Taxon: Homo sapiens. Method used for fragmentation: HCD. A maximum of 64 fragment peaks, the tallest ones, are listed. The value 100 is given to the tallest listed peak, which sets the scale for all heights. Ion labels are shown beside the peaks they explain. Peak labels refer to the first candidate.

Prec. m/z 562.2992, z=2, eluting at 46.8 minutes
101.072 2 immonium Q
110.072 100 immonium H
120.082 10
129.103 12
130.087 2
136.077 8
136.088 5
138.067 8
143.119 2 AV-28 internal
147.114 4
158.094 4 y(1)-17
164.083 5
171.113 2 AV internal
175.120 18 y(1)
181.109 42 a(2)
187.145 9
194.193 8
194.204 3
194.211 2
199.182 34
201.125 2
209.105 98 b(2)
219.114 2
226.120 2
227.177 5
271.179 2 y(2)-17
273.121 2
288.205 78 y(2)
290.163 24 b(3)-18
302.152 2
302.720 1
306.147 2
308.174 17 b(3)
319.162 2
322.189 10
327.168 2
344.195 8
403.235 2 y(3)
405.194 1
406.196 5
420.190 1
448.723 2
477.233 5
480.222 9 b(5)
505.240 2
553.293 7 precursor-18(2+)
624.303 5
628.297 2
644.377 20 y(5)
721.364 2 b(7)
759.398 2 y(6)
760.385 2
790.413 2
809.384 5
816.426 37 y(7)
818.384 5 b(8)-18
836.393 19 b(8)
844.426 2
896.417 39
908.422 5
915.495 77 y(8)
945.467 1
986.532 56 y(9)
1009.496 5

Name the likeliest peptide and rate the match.
HAVGDQLDLR
Estimated confidence: near certain, 99%

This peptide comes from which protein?
Envoplakin (EVPL, Q92817), residues 732 to 741.

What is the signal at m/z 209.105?
mz=209.105; ion=b(2); description=the first 2 residues (HA), charge 1+

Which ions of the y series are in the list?
y1, y2, y3, y5, y6, y7, y8 and y9.

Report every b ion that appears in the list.
b2, b3, b5, b7 and b8.